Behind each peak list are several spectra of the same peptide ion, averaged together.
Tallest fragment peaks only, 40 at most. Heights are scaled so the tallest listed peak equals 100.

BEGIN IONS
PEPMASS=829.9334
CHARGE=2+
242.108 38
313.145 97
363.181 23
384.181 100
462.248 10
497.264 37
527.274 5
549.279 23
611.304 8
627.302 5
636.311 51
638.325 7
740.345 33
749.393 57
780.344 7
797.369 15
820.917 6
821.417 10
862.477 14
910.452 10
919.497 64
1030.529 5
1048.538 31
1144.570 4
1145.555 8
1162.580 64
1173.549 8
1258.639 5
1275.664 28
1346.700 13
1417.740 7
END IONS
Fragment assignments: 363.18 is y3, 462.25 is y4, 549.28 is y5, 636.31 is y6, 749.39 is y7, 862.48 is y8, 919.50 is y9, 1048.54 is y10, 1162.58 is y11, 1275.66 is y12, 1346.70 is y13, 1417.74 is y14, 242.11 is b3, 313.15 is b4, 384.18 is b5, 497.26 is b6, 611.30 is b7, 740.35 is b8, 797.37 is b9, 910.45 is b10, 1030.53 is y10-H2O, 1144.57 is y11-H2O, 1145.56 is y11-NH3, 1258.64 is y12-NH3, 780.34 is b9-NH3, 820.92 is parent-H2O^2+, 821.42 is parent-NH3^2+
Proposed sequence: [+42.0106]-AGAAALNEGILSSVSEK, probability 0.99
Elemental formula: C70H119N19O27; Theoretical neutral mass: 1657.8523 Da; Intensity explained: 97%; Bonds covered: 12 of 16; Order taken from the database: A1-A3, S15-K17

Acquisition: Sample organism: Zea mays. Fragmentation was carried out by CID.